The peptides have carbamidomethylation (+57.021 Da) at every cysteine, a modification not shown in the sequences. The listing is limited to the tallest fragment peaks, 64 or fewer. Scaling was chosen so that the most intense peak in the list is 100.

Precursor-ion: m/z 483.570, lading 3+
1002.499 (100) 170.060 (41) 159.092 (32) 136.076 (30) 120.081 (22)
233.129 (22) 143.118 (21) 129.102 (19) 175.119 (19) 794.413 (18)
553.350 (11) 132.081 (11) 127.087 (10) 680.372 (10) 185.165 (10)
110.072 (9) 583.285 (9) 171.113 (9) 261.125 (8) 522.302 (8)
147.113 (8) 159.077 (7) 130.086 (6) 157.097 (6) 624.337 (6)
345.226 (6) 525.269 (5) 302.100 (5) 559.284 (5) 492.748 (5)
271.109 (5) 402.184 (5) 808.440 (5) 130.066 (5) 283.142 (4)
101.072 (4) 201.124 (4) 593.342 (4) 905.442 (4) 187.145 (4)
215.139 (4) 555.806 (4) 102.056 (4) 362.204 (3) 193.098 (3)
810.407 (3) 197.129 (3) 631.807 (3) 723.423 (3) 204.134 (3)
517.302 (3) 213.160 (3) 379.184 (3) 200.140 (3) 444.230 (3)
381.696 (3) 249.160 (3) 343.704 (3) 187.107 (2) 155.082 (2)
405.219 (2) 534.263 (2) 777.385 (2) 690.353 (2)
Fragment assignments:
m/z 147.113: y(1) +K
m/z 362.204: y(4) +GGT
m/z 525.269: y(5) +Y
m/z 624.337: y(6) +V
m/z 905.442: y(9) +GSH
m/z 1002.499: y(10) +P
m/z 583.285: y(11)++ +Y
m/z 631.807: y(12)++ +P
m/z 129.102: y(1)-H2O
m/z 130.086: y(1)-NH3
m/z 492.748: y(10)-H2O++
m/z 110.072: imm. H
m/z 136.076: imm. Y
m/z 159.092: imm. W
Match: WPYPGSHVYGGTK (very high, 99%)
Modified residues: none | Chemical formula: C69H93N17O18 | Bond coverage: 8 of 12 | Measured neutral mass: 1447.688 Da | Residues the ladder does not order: G5-H7, G10-T12

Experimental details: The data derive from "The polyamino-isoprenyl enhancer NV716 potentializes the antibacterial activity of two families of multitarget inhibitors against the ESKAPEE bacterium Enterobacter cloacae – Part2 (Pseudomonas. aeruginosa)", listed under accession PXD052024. Sample source (organism): Pseudomonas aeruginosa BWHPSA046. Conditions of this sample: strain: PAO1; material: total cell lysate; extract: streptavidin enrichment of desthiobiotin-clicked proteins. For digestion, trypsin was used. Spectra were acquired on Q Exactive Plus. These are deconvoluted peaks, so an ion of higher charge, the precursor included, can appear at its 1+ m/z.